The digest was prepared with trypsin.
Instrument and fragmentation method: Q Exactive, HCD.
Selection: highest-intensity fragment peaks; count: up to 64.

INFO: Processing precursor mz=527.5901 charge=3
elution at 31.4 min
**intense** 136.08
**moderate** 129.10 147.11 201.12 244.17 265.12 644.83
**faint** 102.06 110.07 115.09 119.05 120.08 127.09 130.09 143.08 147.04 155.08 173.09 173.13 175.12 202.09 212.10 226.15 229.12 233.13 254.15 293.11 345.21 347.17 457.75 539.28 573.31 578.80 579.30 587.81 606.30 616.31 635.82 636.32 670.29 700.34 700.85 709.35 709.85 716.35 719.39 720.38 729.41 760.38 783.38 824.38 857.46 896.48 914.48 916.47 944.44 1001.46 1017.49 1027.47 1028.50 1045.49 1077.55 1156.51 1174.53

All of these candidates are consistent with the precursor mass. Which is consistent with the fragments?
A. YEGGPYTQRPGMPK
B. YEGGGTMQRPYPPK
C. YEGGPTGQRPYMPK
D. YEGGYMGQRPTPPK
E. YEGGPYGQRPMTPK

Candidate E, YEGGPYGQRPMTPK. b and y ions that find a matching peak: 11 for A, 7 for B, 9 for C, 7 for D and 15 for E.

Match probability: 99%
Fragment matches: 102.06 is E immonium, 127.09 is int GP-CO, 129.10 is y(1)-H2O, 130.09 is y(1)-NH3, 136.08 is Y immonium, 147.11 is y(1), 155.08 is int GP, 212.10 is int GGP, 226.15 is y(2)-H2O, 244.17 is y(2), 265.12 is a(2), 293.11 is b(2), 345.21 is y(3), 457.75 is y(8)++, 539.28 is y(9)++, 573.31 is y(5), 578.80 is y(10)-H2O++, 579.30 is y(10)-NH3++, 587.81 is y(10)++, 616.31 is y(11)++, 635.82 is y(12)-H2O++, 636.32 is y(12)-NH3++, 644.83 is y(12)++, 700.34 is y(13)-H2O++, 700.85 is y(13)-H2O++ iso1, 709.35 is y(13)++, 709.85 is y(13)++ iso1, 729.41 is y(6), 857.46 is y(7), 896.48 is y(8)-H2O, 914.48 is y(8), 1077.55 is y(9)